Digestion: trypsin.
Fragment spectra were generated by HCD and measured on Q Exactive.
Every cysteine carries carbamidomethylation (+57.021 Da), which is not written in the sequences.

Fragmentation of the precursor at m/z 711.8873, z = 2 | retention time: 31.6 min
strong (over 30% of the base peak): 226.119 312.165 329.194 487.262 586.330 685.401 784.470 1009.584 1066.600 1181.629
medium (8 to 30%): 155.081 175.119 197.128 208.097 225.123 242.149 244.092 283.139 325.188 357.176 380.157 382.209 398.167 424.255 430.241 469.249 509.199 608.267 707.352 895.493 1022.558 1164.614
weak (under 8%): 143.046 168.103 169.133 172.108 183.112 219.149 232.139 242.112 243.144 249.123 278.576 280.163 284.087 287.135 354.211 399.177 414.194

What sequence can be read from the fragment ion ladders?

Charge 2+ and m/z 711.8873 put the neutral mass of the precursor at 1421.760 Da.

The y series goes from the C-terminus, and its starting value is water plus a proton (19.018):
y1 175.119: +156.101 = R
y2 232.139: +57.020 = G
y3 329.194: +97.055 = P
y4 430.241: +101.047 = T
y5 487.262: +57.021 = G
y6 586.330: +99.068 = V
y7 685.401: +99.071 = V
y8 784.470: +99.069 = V
y10 1009.584: +225.114 = maybe P + Q; order not shown
y11 1066.600: +57.016 = G
y12 1181.629: +115.029 = D
MH+ exceeds the last y ion by 241.14, corresponding to maybe L/I + Q; order not shown

Here is the b series, read from the N-terminus and starting from a proton (1.007):
b2 242.149: +241.142 = maybe L/I + Q; order not shown
b3 357.176: +115.027 = D
b4 414.194: +57.018 = G

These steps get as far as <gap 241.142>DG<gap 225.114>VVVGTPGR, leaving the gaps open.

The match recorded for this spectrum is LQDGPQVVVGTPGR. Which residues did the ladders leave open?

LQ weighs 241.143, for the gap of 241.142.
PQ weighs 225.111, for the gap of 225.114.
Calculated mass 1421.763 Da; observed 1421.760 Da.

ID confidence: 99%
Labelled peaks:
y7: 685.401
y5: 487.262
y12: 1181.629
y11: 1066.600
y6: 586.330
y8: 784.470
y3: 329.194
y3-NH3: 312.165
y10: 1009.584
int(PQ): 226.119
b2: 242.149
int(QDGP): 398.167
y1: 175.119
int(GPQ): 283.139
int(QD): 244.092
y4: 430.241
b2-NH3: 225.123
y9-NH3: 895.493
int(PQV): 325.188
int(GPQV): 382.209
y5-H2O: 469.249
int(GP): 155.081
int(PQVV): 424.255
b3: 357.176
y2: 232.139
b4: 414.194